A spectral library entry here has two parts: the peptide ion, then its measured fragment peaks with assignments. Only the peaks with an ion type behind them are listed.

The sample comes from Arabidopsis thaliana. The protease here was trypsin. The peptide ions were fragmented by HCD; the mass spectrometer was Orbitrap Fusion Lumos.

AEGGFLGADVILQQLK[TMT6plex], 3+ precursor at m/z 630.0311
[120.0810, 30] [imm F]
[173.0924, 13] [a2]
[201.0874, 11] [b2]
[230.1706, 19] [intact tag]
[240.0983, 7] [b3-H2O]
[242.1504, 15] [int LQ]
[244.0933, 9] [int EGG]
[257.1249, 5] [int QQ]
[262.1192, 7] [int GGF]
[343.1623, 8] [int GADV]
[357.1778, 7] [int LGAD]
[376.2768, 100] [y1]
[434.2047, 7] [a5]
[462.1995, 6] [b5]
[489.3611, 83] [y2]
[547.2890, 6] [a6]
[575.2839, 7] [b6]
[599.4086, 6] [y3-H2O]
[600.3943, 18] [y3-NH3]
[617.4199, 71] [y3]
[728.4514, 28] [y4-NH3]
[745.4786, 37] [y4]
[800.3585, 5] [b9-H2O]
[818.3698, 21] [b9]
[841.5357, 5] [y5-NH3]
[858.5630, 25] [y5]
[899.4265, 6] [b10-H2O]
[917.4377, 17] [b10]
[971.6471, 8] [y6]
[1030.5223, 8] [b11]
Conf.: 99%

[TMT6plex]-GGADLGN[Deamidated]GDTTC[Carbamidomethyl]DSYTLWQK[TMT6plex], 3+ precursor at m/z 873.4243
[133.0432, 8] [imm C(cam)]
[136.0759, 18] [imm Y]
[159.0918, 13] [imm W]
[203.0665, 4] [int DS]
[230.1705, 35] [intact tag]
[247.1076, 5] [int YT-H2O]
[262.0858, 5] [int TC[Carbamidomethyl]]
[265.1196, 5] [int YT]
[276.0656, 11] [int C[Carbamidomethyl]D]
[288.0833, 5] [int N[Deamidated]GD]
[345.0861, 7] [int C[Carbamidomethyl]DS-H2O]
[345.1057, 5] [int GN[Deamidated]GD]
[363.0976, 8] [int C[Carbamidomethyl]DS]
[376.2768, 78] [y1]
[377.1129, 6] [int TC[Carbamidomethyl]D]
[415.2515, 7] [b3]
[486.3229, 5] [y2-H2O]
[487.3094, 23] [y2-NH3]
[504.3358, 83] [y2]
[530.2789, 66] [b4]
[643.3633, 49] [b5]
[673.3903, 5] [y3-NH3]
[690.4155, 100] [y3]
[700.3848, 46] [b6]
[803.5001, 34] [y4]
[815.4122, 43] [b7]
[904.5482, 48] [y5]
[969.4440, 5] [b9-H2O]
[987.4605, 41] [b9]
[1067.6125, 11] [y6]
[1070.4954, 10] [b10-H2O]
[1088.5095, 22] [b10]
[1154.6458, 9] [y7]
[1171.5448, 17] [b11-H2O]
[1189.5577, 19] [b11]
[1269.6704, 8] [y8]
[1349.5857, 6] [b12]
[1429.6997, 6] [y9]
[1464.6130, 11] [b13]
[1533.6362, 8] [b14-H2O]
[1551.6440, 6] [b14]
Conf.: 99%